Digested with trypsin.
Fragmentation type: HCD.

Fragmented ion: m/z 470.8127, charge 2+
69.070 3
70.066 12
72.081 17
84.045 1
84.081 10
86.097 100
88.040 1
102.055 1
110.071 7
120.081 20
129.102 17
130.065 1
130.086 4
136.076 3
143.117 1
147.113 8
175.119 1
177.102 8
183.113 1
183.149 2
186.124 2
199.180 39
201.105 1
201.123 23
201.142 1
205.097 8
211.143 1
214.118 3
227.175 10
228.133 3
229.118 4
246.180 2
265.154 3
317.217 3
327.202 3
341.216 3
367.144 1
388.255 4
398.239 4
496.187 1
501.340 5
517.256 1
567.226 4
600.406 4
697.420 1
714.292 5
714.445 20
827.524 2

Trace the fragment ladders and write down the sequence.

Precursor record: m/z 470.8127 | charge 2+ | neutral mass 939.611 Da.

In the y series, reading runs from the C-terminus and begins at water plus a proton (19.018):
y1 147.113: +128.095 = K
y2 246.180: +99.067 = V
y3 317.217: +71.037 = A
y4 388.255: +71.038 = A
y5 501.340: +113.085 = L/I
y6 600.406: +99.066 = V
y7 714.445: +114.039 = N
y8 827.524: +113.079 = L/I
Final y -> MH+: 113.09 = L/I

For the b series, read from the N-terminus and start from a proton (1.007):
b2 227.175: +226.168 = perhaps L/I + L/I
b3 341.216: +114.041 = N

Match = IINVLAAVK, mass (calc.) = 939.612 Da. The ladders do not distinguish L from I.

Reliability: 0.99
Explained peaks: 72.08: V immonium | 84.08: K-NH3 immonium | 86.10: L/I immonium | 129.10: y1-H2O | 130.09: y1-NH3 | 147.11: y1 | 186.12: internal NV-CO | 199.18: a2 | 214.12: internal NV | 227.18: b2 | 228.13: internal IN | 246.18: y2 | 317.22: y3 | 327.20: internal INV | 341.22: b3 | 388.26: y4 | 398.24: internal NVLA | 501.34: y5 | 600.41: y6 | 697.42: y7-NH3 | 714.45: y7 | 827.52: y8